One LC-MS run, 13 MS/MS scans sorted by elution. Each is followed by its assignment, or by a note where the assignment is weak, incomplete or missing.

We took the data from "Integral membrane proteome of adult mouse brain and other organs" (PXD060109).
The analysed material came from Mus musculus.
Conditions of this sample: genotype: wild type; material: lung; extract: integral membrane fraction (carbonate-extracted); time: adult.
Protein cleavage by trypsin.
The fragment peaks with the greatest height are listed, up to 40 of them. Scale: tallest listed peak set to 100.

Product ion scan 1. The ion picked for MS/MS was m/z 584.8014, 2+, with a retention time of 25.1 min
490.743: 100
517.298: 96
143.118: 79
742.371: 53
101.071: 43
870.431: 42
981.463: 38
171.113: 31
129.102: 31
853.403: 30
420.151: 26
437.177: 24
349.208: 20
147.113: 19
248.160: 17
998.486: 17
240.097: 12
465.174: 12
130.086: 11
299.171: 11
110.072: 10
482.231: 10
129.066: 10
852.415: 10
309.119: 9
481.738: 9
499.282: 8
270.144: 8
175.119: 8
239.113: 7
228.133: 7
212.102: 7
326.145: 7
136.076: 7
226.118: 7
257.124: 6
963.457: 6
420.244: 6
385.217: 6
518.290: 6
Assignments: 147.113 -> y1 +K | 248.160 -> y2 +T | 349.208 -> y3 +T | 420.244 -> y4 +A | 517.298 -> y5 +P | 742.371 -> y8 +N(-nh3)GA | 870.431 -> y9 +Q | 998.486 -> y10 +Q | 171.113 -> b2 +AV | 299.171 -> b3 +Q | 129.102 -> y1-H2O | 130.086 -> y1-NH3 | 499.282 -> y5-H2O | 852.415 -> y9-H2O | 853.403 -> y9-NH3 | 981.463 -> y10-NH3 | 490.743 -> y10-H2O^2 | 143.118 -> a2 | 129.066 -> int(GA) | 226.118 -> int(GAP) | 228.133 -> int(VQ) | 257.124 -> int(QQ) | 270.144 -> int(PAT) | 101.071 -> Imm-Q
Candidates, best first:
1) AVQQN(-nh3)GAPATTK (likely, 70%)
Measured neutral mass: 1167.588 Da

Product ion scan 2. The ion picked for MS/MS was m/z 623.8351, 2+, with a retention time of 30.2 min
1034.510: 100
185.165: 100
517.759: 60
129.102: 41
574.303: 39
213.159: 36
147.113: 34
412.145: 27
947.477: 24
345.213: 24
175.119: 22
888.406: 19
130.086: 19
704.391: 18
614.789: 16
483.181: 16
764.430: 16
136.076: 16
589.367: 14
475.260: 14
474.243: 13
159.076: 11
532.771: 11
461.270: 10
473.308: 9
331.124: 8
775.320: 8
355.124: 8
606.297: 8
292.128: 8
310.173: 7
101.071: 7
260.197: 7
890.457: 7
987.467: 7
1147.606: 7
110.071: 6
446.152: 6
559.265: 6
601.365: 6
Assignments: 147.113 -> y1 +K | 260.197 -> y2 +I | 461.270 -> y4 +SN | 589.367 -> y5 +K | 704.391 -> y6 +D | 890.457 -> y7 +E(cam) | 947.477 -> y8 +G | 474.243 -> y8^2 | 1034.510 -> y9 +S | 517.759 -> y9^2 | 574.303 -> y10^2 +L | 213.159 -> b2 +VL | 987.467 -> b9 | 129.102 -> y1-H2O | 130.086 -> y1-NH3 | 185.165 -> a2 | 331.124 -> int(SGE(cam)) | 446.152 -> int(SGE(cam)D)
Candidates, best first:
1) VLSGE(cam)DKSNIK (likely, 70%)
Measured neutral mass: 1245.656 Da

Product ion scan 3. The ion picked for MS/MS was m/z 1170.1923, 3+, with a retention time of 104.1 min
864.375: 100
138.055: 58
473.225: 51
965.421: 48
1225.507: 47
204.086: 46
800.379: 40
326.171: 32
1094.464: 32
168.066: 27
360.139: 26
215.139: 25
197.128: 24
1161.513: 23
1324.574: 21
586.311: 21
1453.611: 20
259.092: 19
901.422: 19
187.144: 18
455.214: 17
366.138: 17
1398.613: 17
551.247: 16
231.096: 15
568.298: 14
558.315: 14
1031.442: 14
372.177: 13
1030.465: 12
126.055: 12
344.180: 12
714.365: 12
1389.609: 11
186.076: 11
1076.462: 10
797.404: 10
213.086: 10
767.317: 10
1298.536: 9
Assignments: 551.247 -> y4 | 767.317 -> y6 +SE | 864.375 -> y7 +P | 965.421 -> y8 +T | 1094.464 -> y9 +E | 1225.507 -> y10 +M | 1324.574 -> y11 +V | 1453.611 -> y12 +E | 215.139 -> b2 +LT | 344.180 -> b3 +E | 473.225 -> b4 +E | 586.311 -> b5 +L | 714.365 -> b6 +Q | 800.379 -> y7-CH4SO | 901.422 -> y8-CH4SO | 1030.465 -> y9-CH4SO | 1076.462 -> y9-H2O | 1161.513 -> y10-CH4SO | 1389.609 -> y12-CH4SO | 197.128 -> b2-H2O | 326.171 -> b3-H2O | 455.214 -> b4-H2O | 568.298 -> b5-H2O | 797.404 -> b7-H2O | 187.144 -> a2 | 558.315 -> a5 | 213.086 -> int(TE-H2O) | 231.096 -> int(TE) | 259.092 -> int(EE) | 360.139 -> int(TEE) | 372.177 -> int(EEL)
Candidates, best first:
1) LTEELQTVEN(deam)GYHDNPTLEVMETPSEM(ox)QEK (possible, 60%)
2) LTEELQTVENGYHDN(deam)PTLEVMETPSEM(ox)QEK (unlikely, 15%)
The peaks do not settle the modification site.
Measured neutral mass: 3507.555 Da

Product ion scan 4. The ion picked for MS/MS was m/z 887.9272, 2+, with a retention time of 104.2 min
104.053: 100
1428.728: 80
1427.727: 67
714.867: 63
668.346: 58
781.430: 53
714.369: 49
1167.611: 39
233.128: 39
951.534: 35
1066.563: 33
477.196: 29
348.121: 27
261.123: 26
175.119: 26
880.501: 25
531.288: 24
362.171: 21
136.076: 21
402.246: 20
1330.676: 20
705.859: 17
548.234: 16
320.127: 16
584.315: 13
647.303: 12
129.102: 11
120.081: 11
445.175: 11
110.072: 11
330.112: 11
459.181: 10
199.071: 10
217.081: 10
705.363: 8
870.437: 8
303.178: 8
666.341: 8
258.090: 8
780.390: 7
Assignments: 175.119 -> y1 +R | 303.178 -> y2 +Q | 402.246 -> y3 +V | 531.288 -> y4 +E | 668.346 -> y5 +H | 781.430 -> y6 +I | 880.501 -> y7 +V | 951.534 -> y8 +A | 1066.563 -> y9 +D | 1167.611 -> y10 +T | 1330.676 -> y11 +Y | 1427.727 -> y12 +P | 714.369 -> y12^2 | 217.081 -> b2 +(fo)-TS | 348.121 -> b3 +M | 445.175 -> b4 +P | 705.363 -> y12-H2O^2 | 705.859 -> y12-NH3^2 | 199.071 -> b2-H2O | 330.112 -> b3-H2O | 320.127 -> a3 | 233.128 -> int(PY-CO) | 261.123 -> int(PY) | 362.171 -> int(PYT) | 477.196 -> int(PYTD) | 548.234 -> int(PYTDA) | 647.303 -> int(PYTDAV) | 104.053 -> Imm-M | 110.072 -> Imm-H | 136.076 -> Imm-Y | 714.867 -> y12^2+i | 1428.728 -> y12+i
Candidates, best first:
1) (fo)-TSMPYTDAVIHEVQR (probable, 85%)
Precursor error: +2.4 ppm
Bonds covered: 13 of 14
Measured neutral mass: 1773.840 Da
Residues whose order the peaks leave open: T1-S2

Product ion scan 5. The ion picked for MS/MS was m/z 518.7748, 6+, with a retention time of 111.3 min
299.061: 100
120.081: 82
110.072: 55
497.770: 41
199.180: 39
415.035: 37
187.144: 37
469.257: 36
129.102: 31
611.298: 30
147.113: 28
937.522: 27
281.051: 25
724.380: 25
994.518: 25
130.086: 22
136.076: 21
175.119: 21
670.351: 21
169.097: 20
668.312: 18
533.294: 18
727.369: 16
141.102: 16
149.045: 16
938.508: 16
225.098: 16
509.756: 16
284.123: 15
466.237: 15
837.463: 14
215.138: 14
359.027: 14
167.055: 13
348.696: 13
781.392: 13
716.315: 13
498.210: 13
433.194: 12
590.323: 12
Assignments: 147.113 -> y1 +K | 533.294 -> y5 | 670.351 -> y6 +H | 469.257 -> y9^2 +PAV | 611.298 -> b5 | 724.380 -> b6 +L | 837.463 -> b7 +L | 129.102 -> y1-H2O | 130.086 -> y1-NH3 | 199.180 -> a2 | 284.123 -> int(PAD) | 466.237 -> int(LASH(cam)) | 498.210 -> int(LSHC(cam)) | 110.072 -> Imm-H | 120.081 -> Imm-F
Candidates, best first:
1) LLSHC(cam)LLVTLASH(cam)HPADFTPAVHASLDK (unlikely, 10%)
2) LLSHC(cam)LLVTLASHH(cam)PADFTPAVHASLDK (unlikely, 10%)
3) LLSHC(cam)LLVTLASHHPADFTPAVH(cam)ASLDK (unlikely, 10%)
The peaks do not settle the modification site.
Measured neutral mass: 3106.605 Da

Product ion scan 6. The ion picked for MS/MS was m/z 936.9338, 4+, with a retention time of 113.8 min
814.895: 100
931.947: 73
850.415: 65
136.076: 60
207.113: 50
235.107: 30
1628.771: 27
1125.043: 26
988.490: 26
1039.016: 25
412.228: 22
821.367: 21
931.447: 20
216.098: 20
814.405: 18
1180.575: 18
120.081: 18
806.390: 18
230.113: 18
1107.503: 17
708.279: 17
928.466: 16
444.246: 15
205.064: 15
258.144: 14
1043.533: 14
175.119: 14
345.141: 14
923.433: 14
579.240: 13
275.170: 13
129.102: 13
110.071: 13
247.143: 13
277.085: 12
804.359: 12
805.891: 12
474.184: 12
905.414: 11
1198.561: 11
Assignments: 275.170 -> y2 +QK | 412.228 -> y3 +H | 1043.533 -> y8 | 1180.575 -> y9 +H | 1628.771 -> y13 | 814.895 -> y13^2 | 850.415 -> y14^2 +A | 931.947 -> y15^2 +Y | 988.490 -> y16^2 +L | 1039.016 -> y17^2 +T | 1125.043 -> y19^2 +GD | 1198.561 -> y20^2 +M(ox) | 235.107 -> b2 +AY | 579.240 -> b5 +SQE | 708.279 -> b6 +E | 821.367 -> b7 +I | 1107.503 -> b10 +TQG | 129.102 -> y1-H2O | 258.144 -> y2-NH3 | 805.891 -> y13-H2O^2 | 806.390 -> y13-NH3^2 | 923.433 -> y15-NH3^2 | 207.113 -> a2 | 205.064 -> int(M(ox)G) | 216.098 -> int(SQ) | 230.113 -> int(TQ) | 277.085 -> int(EM(ox)) | 345.141 -> int(SQE) | 474.184 -> int(SQEE) | 110.071 -> Imm-H | 120.081 -> Imm-F | 136.076 -> Imm-Y
Candidates, best first:
1) AYSQEEITQGLEM(ox)GDTLYAPYSTHFQLQN(deam)HQK (likely, 70%)
2) AYSQEEITQGLEM(ox)GDTLYAPYSTHFQLQ(deam)NHQK (unlikely, 15%)
3) AYSQEEITQGLEM(ox)GDTLYAPYSTHFQ(deam)LQNHQK (unlikely, 10%)
The peaks do not settle the modification site.
Measured neutral mass: 3743.706 Da

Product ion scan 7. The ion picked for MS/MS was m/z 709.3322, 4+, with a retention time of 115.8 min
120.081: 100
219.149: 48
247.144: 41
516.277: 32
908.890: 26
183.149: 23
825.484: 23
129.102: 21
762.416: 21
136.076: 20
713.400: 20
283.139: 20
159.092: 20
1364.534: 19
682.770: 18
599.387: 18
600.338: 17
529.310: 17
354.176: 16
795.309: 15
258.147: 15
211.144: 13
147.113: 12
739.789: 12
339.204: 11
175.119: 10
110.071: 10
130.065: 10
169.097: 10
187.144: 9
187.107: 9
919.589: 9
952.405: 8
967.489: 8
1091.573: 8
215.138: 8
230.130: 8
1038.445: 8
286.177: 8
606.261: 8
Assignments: 147.113 -> y1 +K | 1364.534 -> y10 | 682.770 -> y10^2 | 739.789 -> y11^2 +N | 908.890 -> y14^2 +PLQ | 606.261 -> y14^3 | 952.405 -> y15^2 +S | 247.144 -> b2 +FV | 713.400 -> b7 | 129.102 -> y1-H2O | 258.147 -> y2-H2O | 795.309 -> y12-NH3^2 | 219.149 -> a2 | 169.097 -> int(PA) | 183.149 -> int(LP-CO) | 211.144 -> int(LP) | 283.139 -> int(PAN) | 339.204 -> int(PLQ) | 354.176 -> int(PANA) | 110.071 -> Imm-H | 120.081 -> Imm-F
Candidates, best first:
1) FVLPANAFASPLQNPDNH(cam)C(cam)FC(cam)TEK (unlikely, 30%)
2) FVLPANAFASPLQNPD(cam)NHC(cam)FC(cam)TEK (unlikely, 5%)
The peaks do not settle the modification site.
Measured neutral mass: 2833.300 Da

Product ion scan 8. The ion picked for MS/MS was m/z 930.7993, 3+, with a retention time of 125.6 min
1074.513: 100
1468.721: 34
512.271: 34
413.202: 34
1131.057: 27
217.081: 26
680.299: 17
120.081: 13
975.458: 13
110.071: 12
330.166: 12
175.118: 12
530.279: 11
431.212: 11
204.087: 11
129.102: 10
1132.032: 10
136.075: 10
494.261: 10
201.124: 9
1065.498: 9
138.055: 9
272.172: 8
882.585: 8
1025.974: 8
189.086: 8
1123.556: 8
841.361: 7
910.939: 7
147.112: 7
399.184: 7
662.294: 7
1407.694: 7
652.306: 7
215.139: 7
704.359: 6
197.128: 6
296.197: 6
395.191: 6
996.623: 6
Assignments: 175.118 -> y1 +R | 272.172 -> y2 +P | 1123.556 -> y10 | 1468.721 -> y13 +PTF | 910.939 -> y17^2 | 975.458 -> y18^2 +Q(deam) | 1025.974 -> y19^2 +T | 1074.513 -> y20^2 +P | 1131.057 -> y21^2 +I | 217.081 -> b2 +SE | 330.166 -> b3 +L | 431.212 -> b4 +T | 530.279 -> b5 +V | 1065.498 -> y20-H2O^2 | 413.202 -> b4-H2O | 512.271 -> b5-H2O | 189.086 -> a2 | 197.128 -> int(LT-H2O) | 201.124 -> int(TV) | 215.139 -> int(LT) | 110.071 -> Imm-H | 120.081 -> Imm-F
Candidates, best first:
1) SELTVIPTQ(deam)GGTHPTFSC(cam)SFSLGLPR (probable, 90%)
Precursor error: +2.4 ppm
Bonds covered: 12 of 25
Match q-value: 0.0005
Measured neutral mass: 2789.376 Da
Residues whose order the peaks leave open: S1-E2, G10-H13, P14-F16, S17-L24

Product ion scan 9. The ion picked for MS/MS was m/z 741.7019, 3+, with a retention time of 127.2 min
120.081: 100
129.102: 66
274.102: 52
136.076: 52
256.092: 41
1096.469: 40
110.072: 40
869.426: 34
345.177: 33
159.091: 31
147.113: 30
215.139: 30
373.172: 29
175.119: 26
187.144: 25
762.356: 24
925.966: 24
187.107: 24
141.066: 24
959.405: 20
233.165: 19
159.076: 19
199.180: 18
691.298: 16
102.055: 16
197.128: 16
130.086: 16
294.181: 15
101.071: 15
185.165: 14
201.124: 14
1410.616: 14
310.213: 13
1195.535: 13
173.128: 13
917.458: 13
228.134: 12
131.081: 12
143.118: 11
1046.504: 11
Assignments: 147.113 -> y1 +K | 294.181 -> y2 +F | 959.405 -> y7 | 1096.469 -> y8 +H | 1195.535 -> y9 +V | 1410.616 -> y11 +NT | 762.356 -> y12^2 +L | 869.426 -> y14^2 +TL | 925.966 -> y15^2 +I | 159.076 -> b2 +GT | 274.102 -> b3 +D | 373.172 -> b4 +V | 129.102 -> y1-H2O | 130.086 -> y1-NH3 | 917.458 -> y15-NH3^2 | 141.066 -> b2-H2O | 256.092 -> b3-H2O | 131.081 -> a2 | 345.177 -> a4 | 173.128 -> int(TV-CO) | 187.144 -> int(IT-CO) | 197.128 -> int(IT-H2O) | 201.124 -> int(TV) | 215.139 -> int(IT) | 228.134 -> int(LN) | 101.071 -> Imm-Q | 110.072 -> Imm-H | 120.081 -> Imm-F | 136.076 -> Imm-Y
Candidates, best first:
1) GTDVITLLNTVHYDSD(cam)QFK (unlikely, 35%)
2) GTDVITLLNTVHYD(cam)SDQFK (unlikely, 35%)
The peaks do not settle the modification site.
Measured neutral mass: 2222.084 Da

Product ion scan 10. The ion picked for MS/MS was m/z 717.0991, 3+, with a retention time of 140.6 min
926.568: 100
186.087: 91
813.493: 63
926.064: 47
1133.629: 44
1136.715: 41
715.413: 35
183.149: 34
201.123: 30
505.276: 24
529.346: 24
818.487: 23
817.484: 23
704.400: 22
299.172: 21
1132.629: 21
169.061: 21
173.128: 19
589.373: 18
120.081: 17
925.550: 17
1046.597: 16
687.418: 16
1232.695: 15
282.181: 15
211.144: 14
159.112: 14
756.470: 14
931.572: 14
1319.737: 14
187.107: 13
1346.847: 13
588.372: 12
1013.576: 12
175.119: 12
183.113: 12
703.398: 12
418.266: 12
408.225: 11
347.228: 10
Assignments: no ion series assigned
Candidates, best first: unidentified
Measured neutral mass: 2148.275 Da

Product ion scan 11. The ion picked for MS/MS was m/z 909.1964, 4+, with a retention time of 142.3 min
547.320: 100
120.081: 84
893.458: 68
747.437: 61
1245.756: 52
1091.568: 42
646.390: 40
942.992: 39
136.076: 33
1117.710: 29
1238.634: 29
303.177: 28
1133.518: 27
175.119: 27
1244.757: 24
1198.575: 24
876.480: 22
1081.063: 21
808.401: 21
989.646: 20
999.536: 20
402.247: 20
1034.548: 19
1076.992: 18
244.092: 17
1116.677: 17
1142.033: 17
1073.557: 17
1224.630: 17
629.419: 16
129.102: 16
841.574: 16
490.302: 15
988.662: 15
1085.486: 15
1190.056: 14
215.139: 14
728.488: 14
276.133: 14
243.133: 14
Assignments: 175.119 -> y1 +R | 490.302 -> y4 +TTL | 547.320 -> y5 +G | 646.390 -> y6 +V | 747.437 -> y7 +T | 876.480 -> y8 +E | 1034.548 -> y10 +GT | 1091.568 -> y11 +G | 1238.634 -> y12 +F | 244.092 -> b2 +QD | 1085.486 -> b18^2 | 1142.033 -> b19^2 +L | 1198.575 -> b20^2 +L | 1073.557 -> y11-H2O | 1133.518 -> b19-NH3^2 | 1190.056 -> b20-NH3^2 | 215.139 -> int(TL) | 120.081 -> Imm-F
Candidates, best first:
1) QDPLSH(cam)FNM(ox)DTLLMTTHNLLFGGTETVGTTLR (unlikely, 15%)
2) QDPLSHFNM(ox)DTLLMTTH(cam)NLLFGGTETVGTTLR (unlikely, 15%)
The peaks do not settle the modification site.
Measured neutral mass: 3632.756 Da

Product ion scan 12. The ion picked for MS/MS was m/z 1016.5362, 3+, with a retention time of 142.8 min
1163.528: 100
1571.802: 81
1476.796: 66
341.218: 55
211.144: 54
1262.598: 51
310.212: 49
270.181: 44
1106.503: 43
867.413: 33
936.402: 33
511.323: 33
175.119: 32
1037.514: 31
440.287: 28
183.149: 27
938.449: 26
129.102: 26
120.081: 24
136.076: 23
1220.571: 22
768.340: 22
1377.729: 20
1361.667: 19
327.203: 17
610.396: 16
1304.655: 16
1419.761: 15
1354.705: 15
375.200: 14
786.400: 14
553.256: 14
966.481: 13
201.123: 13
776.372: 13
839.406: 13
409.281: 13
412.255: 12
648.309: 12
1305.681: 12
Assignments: 175.119 -> y1 +R | 375.200 -> y3 +AE | 648.309 -> y5 +C(cam)L | 776.372 -> y6 +Q | 936.402 -> y7 +C(cam) | 1106.503 -> y9 +GI | 1163.528 -> y10 +G | 1262.598 -> y11 +V | 1361.667 -> y12 +V | 1571.802 -> y14 +PL | 786.400 -> y14^2 | 1304.655 -> y23^2 | 270.181 -> b3 +GVL | 341.218 -> b4 +A | 440.287 -> b5 +V | 511.323 -> b6 +A | 610.396 -> b7 +V | 1377.729 -> b13 | 1476.796 -> b14 +V | 129.102 -> a2 | 183.149 -> int(PL-CO) | 211.144 -> int(PL) | 310.212 -> int(VPL) | 327.203 -> int(VGGI) | 409.281 -> int(VVPL) | 553.256 -> int(VC(cam)H(cam)V)
Candidates, best first:
1) GVLAVAVSQVC(cam)H(cam)VVPLVVGGIC(cam)QC(cam)LAER (likely, 70%)
Measured neutral mass: 3046.587 Da

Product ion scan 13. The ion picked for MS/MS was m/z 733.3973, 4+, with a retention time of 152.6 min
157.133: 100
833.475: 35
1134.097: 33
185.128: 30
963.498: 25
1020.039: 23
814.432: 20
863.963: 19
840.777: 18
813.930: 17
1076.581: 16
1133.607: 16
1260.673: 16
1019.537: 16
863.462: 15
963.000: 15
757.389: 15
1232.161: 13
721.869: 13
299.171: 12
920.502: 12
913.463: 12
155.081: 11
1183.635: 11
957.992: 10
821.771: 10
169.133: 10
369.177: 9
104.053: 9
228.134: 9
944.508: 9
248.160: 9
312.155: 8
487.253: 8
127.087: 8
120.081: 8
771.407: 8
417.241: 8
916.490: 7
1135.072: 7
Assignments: no ion series assigned
Candidates, best first: no confident match
Measured neutral mass: 2929.560 Da